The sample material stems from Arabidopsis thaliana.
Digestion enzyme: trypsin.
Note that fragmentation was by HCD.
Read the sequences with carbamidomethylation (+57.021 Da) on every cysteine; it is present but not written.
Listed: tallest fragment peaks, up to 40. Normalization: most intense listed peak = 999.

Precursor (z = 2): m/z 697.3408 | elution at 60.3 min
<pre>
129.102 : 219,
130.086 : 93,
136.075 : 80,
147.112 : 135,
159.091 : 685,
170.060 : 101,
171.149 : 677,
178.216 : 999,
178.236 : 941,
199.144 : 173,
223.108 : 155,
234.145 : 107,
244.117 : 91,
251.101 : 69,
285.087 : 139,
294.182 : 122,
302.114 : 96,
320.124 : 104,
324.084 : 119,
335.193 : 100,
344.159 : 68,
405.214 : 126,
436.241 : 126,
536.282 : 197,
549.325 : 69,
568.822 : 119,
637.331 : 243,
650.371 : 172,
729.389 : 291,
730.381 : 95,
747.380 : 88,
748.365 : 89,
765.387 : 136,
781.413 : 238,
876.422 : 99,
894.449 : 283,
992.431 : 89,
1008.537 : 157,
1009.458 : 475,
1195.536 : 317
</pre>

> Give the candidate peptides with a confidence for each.
VVWDEQTNQFK
Assignment confidence: 99%

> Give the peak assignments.
mz,ion
129.102,y1-H2O
130.086,y1-NH3
147.112,y1
159.091,imm(W)
171.149,a2
199.144,b2
294.182,y2
302.114,int WD
405.214,y3-NH3
536.282,y4
637.331,y5
747.380,y6-H2O
748.365,y6-NH3
765.387,y6
876.422,y7-H2O
992.431,y8-NH3
1009.458,y8
1195.536,y9

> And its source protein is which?
Ribosome biogenesis regulatory protein homolog (At2g37990, Q9SH88), residues 111 to 121 (not unique: other genes encoding it, 3).

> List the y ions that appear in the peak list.
y1, y2, y4, y5, y6, y8 and y9.

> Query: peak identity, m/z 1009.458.
Peak at m/z 1009.458, assigned y8: the last 8 residues (DEQTNQFK), charge 1+.

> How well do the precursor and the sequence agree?
Expected m/z 697.3410; deviation -0.2 ppm.